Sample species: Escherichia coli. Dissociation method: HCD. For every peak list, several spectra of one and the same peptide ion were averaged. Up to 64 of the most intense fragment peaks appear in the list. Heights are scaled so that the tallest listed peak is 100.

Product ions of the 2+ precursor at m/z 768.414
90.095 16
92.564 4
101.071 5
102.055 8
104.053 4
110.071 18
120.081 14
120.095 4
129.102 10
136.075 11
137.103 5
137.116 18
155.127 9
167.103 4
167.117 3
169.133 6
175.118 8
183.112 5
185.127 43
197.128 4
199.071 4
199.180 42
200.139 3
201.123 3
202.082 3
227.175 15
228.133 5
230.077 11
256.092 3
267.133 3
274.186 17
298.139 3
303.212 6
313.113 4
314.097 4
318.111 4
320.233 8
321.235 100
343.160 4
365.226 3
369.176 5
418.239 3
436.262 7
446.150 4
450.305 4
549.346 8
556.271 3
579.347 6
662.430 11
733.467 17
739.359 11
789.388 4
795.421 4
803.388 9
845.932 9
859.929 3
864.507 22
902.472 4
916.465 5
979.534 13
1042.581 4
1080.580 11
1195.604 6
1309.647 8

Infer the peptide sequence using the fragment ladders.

Precursor (2+) at m/z 768.414: neutral mass 1534.813 Da.

The y series goes from the C-terminus, and its starting value is water plus a proton (19.018):
y1 185.127: +166.109 = R(+10.01)
y2 321.235: +136.108 = K(+8.01)
y3 436.262: +115.027 = D
y4 549.346: +113.084 = L/I
y5 662.430: +113.084 = L/I
y6 733.467: +71.037 = A
y7 864.507: +131.040 = M
y8 979.534: +115.027 = D
y9 1080.580: +101.046 = T
y10 1195.604: +115.024 = D
y11 1309.647: +114.043 = N
From the end of the y ladder to the whole peptide (MH+): 226.17 = perhaps L/I + L/I

So far the sequence reads {226.17}NDTDMALLDK(+8.01)R(+10.01), with masses in place of the unread parts. Each L may be isoleucine.

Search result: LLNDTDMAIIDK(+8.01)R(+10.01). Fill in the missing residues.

LL accounts for the 226.17 gap (calc. 226.168).
Total: 1534.814 Da calculated, 1534.813 Da from the precursor.

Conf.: 0.99
Fragment annotation: 185.127 is y_1 | 321.235 is y_2 | 436.262 is y_3 | 549.346 is y_4 | 662.430 is y_5 | 733.467 is y_6 | 864.507 is y_7 | 979.534 is y_8 | 1080.580 is y_9 | 1195.604 is y_10 | 1309.647 is y_11 | 227.175 is b_2 | 167.117 is y_1-H2O | 199.180 is a_2 | 200.139 is int. LN-CO | 202.082 is int. ND-CO | 228.133 is int. LN | 230.077 is int. ND | 318.111 is int. DMA | 343.160 is int. LND | 365.226 is int. IDK(+8.01) | 446.150 is int. NDTD | 104.053 is Imm-M